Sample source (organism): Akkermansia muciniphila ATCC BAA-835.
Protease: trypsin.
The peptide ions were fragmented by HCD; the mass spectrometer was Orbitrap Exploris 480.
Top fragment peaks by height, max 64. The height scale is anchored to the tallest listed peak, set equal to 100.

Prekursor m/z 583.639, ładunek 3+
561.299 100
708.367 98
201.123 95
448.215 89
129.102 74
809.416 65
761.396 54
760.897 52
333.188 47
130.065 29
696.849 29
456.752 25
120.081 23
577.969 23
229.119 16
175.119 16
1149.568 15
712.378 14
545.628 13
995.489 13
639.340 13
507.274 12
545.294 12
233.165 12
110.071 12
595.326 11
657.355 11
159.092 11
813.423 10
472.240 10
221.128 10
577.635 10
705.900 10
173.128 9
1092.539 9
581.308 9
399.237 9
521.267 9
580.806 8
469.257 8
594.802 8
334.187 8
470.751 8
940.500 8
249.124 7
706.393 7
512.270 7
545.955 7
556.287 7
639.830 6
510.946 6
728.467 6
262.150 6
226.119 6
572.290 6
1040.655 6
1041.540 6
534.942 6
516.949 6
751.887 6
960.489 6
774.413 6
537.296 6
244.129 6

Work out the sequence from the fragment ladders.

The neutral mass of the precursor (m/z 583.639, 3+) is 1747.895 Da.

The y-ion series, read from the C-terminus, with a start of 19.018 (water plus a proton):
y1 175.119: +156.101 = R
y2 262.150: +87.031 = S
y3 333.188: +71.038 = A
y4 448.215: +115.027 = D
y5 561.299: +113.084 = L/I
y6 708.367: +147.068 = F
y7 809.416: +101.049 = T
y8 995.489: +186.073 = W
y9 1092.539: +97.050 = P
y10 1149.568: +57.029 = G
Delta mass, final y ion to intact peptide (MH+): 599.33 = a gap (residues unknown)

Reading the b ions from the N-terminus, with a proton (1.007) as the start:
b2 229.119: +228.112 = possibly D + L/I, or E + V, or M + P
b4 472.240: +243.121 = possibly D + K, or R + S
b6 657.355: +185.115 = possibly G + K
b? 1041.540: +384.185 = a gap (residues unknown)

The complement of y 1149.568 lies 128.10 from b 472.240: K

These singly charged ions give only part of the sequence: <gap 228.112><gap 243.121>KGPWTFLDASR. L is written for L/I.

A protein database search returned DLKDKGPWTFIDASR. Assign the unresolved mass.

DL weighs 228.111, for the gap of 228.112.
KD weighs 243.122, for the gap of 243.121.
Its calculated mass is 1747.889 Da, and the precursor gives 1747.895.

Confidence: 99%
Ion assignments: 561.30 -> y5, 708.37 -> y6, 201.12 -> a2, 448.22 -> y4, 809.42 -> y7, 761.40 -> y13++ 13C, 760.90 -> y13++, 333.19 -> y3, 696.85 -> y12++, 120.08 -> F immonium, 229.12 -> b2, 175.12 -> y1, 1149.57 -> y10, 545.63 -> y14+++ 13C, 995.49 -> y8, 639.34 -> y11++, 545.29 -> y14+++, 657.36 -> b6, 159.09 -> W immonium, 472.24 -> b4, 221.13 -> int(TF-CO), 577.64 -> p-H2O+++, 1092.54 -> y9, 521.27 -> b9++, 469.26 -> int(KGPW), 594.80 -> b10++, 470.75 -> b8++, 249.12 -> int(TF), 512.27 -> b9-H2O++, 262.15 -> y2, 1041.54 -> b9, 751.89 -> y13-H2O++, 244.13 -> int(KD)